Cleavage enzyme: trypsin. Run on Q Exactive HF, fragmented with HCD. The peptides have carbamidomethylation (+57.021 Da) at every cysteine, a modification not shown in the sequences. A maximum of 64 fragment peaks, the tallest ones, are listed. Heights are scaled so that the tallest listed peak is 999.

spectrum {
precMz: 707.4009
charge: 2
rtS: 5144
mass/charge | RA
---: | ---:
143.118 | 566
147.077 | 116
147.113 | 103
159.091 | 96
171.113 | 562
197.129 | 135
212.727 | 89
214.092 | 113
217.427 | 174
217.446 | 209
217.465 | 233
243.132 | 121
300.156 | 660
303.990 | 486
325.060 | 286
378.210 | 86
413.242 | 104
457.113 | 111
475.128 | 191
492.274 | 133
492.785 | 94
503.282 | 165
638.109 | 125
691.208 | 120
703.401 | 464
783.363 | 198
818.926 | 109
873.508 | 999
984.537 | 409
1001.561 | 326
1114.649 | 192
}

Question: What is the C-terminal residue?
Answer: Lysine, K.

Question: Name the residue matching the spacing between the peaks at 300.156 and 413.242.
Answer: Peak-to-peak difference 113.086; matches leucine or isoleucine (L/I), residue mass 113.084.

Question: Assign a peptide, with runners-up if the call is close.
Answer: GIEIQGISLNLEK - very strong

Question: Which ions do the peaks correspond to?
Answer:
mz,ion
143.118,a2
147.113,y1
171.113,b2
300.156,b3
413.242,b4
492.274,y9-18^2
503.282,y4
703.401,y6
873.508,y8
984.537,y9-17
1001.561,y9
1114.649,y10

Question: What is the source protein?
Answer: Dihydrolipoyl dehydrogenase (dldh, Q803L1), residues 109 to 121.